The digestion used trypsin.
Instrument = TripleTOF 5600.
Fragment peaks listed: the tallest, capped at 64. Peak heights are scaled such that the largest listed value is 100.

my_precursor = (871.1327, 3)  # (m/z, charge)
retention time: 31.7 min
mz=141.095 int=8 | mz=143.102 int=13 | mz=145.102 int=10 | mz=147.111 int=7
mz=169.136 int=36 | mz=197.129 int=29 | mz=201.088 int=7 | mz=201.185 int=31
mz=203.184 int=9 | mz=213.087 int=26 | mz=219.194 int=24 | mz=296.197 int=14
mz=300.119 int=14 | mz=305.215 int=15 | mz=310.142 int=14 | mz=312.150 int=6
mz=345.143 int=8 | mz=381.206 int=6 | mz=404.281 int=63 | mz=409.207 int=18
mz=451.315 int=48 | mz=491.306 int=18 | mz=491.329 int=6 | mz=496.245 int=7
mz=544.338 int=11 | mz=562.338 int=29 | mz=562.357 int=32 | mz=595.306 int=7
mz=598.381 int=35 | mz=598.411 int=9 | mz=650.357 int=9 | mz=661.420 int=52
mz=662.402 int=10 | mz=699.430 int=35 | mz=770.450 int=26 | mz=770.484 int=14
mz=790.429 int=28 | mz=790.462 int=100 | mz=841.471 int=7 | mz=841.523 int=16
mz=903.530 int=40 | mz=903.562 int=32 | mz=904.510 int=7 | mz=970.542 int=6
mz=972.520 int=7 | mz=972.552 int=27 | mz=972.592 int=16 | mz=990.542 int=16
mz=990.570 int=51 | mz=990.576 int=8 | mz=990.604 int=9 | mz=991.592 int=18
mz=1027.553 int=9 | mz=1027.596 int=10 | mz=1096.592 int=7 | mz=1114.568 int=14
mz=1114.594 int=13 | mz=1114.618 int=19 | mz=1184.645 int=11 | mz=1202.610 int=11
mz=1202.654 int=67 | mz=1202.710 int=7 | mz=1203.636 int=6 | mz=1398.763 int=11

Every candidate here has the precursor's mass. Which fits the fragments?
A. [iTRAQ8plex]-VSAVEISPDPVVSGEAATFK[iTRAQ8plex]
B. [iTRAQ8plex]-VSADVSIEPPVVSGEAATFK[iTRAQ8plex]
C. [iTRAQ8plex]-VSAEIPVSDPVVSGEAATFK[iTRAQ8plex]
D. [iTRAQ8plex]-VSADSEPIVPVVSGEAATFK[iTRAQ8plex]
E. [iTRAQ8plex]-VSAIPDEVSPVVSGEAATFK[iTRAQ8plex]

Answer: A, [iTRAQ8plex]-VSAVEISPDPVVSGEAATFK[iTRAQ8plex].

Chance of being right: 0.99
Annotation: 451.315 is y1, 598.381 is y2, 699.430 is y3, 770.484 is y4, 841.523 is y5, 970.542 is y6, 1027.553 is y7, 1114.594 is y8, 404.281 is b1, 491.306 is b2, 562.357 is b3, 661.420 is b4, 790.462 is b5, 903.530 is b6, 990.576 is b7, 1202.654 is b9, 1398.763 is b11, 1096.592 is y8-H2O, 544.338 is b3-H2O, 972.552 is b7-H2O, 1184.645 is b9-H2O, 169.136 is int PV-CO, 197.129 is int PV, 201.088 is int EA, 213.087 is int PD, 296.197 is int PVV, 300.119 is int SPD, 310.142 is int PDP, 312.150 is int DPV, 345.143 is int SGEA, 409.207 is int PDPV, 595.306 is int PDPVVS, 305.215 is cleaved tag